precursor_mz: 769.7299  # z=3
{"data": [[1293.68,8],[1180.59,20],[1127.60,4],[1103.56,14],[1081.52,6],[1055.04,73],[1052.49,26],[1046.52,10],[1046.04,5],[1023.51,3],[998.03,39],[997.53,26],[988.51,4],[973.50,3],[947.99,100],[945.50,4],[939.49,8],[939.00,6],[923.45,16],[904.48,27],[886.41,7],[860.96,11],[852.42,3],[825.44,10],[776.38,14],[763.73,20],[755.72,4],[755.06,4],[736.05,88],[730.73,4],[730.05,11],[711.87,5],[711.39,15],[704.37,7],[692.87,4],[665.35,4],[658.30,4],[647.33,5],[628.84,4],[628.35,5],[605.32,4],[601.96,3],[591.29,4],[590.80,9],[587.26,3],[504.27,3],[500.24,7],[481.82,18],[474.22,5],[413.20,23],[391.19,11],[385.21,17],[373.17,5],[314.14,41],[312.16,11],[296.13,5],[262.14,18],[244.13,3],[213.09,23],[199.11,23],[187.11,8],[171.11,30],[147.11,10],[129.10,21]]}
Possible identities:
  TPDVSSALDKLKEFGNTLEDK: 99%
Chemical formula: C100H163N25O37
Theoretical neutral mass: 2306.1642 Da
Share of listed intensity explained: 91%
Source protein: Apolipoprotein C-I (APOC1, P02654)
Residues: 27-47
Organism: Homo sapiens
Order taken from the database: L8-D9, G15-N16
Assigned peaks: 147.11: y(1), 262.14: y(2), 391.19: y(3), 504.27: y(4), 605.32: y(5), 776.38: y(7), 923.45: y(8), 1052.49: y(9), 1180.59: y(10), 590.80: y(10)++, 1293.68: y(11), 647.33: y(11)++, 711.39: y(12)++, 825.44: y(14)++, 860.96: y(15)++, 904.48: y(16)++, 947.99: y(17)++, 997.53: y(18)++, 1055.04: y(19)++, 1103.56: y(20)++, 736.05: y(20)+++, 199.11: b(2), 314.14: b(3), 413.20: b(4), 500.24: b(5), 587.26: b(6), 658.30: b(7), 886.41: b(9), 1127.60: b(11), 628.35: b(12)++, 692.87: b(13)++, 1023.51: b(19)++, 129.10: y(1)-H2O, 244.13: y(2)-H2O, 373.17: y(3)-H2O, 939.00: y(17)-H2O++, 939.49: y(17)-NH3++, 988.51: y(18)-H2O++, 1046.04: y(19)-H2O++, 1046.52: y(19)-NH3++, 296.13: b(3)-H2O, 171.11: a(2), 385.21: a(4), 763.73: precursor-H2O+++, 187.11: int VS, 213.09: int PD, 312.16: int PDV, 998.03: y(18)++ isotope

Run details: Biological source: Homo sapiens. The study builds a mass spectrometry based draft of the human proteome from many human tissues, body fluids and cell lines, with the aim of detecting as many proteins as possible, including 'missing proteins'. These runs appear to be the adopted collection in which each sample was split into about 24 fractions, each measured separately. Fragmented by HCD.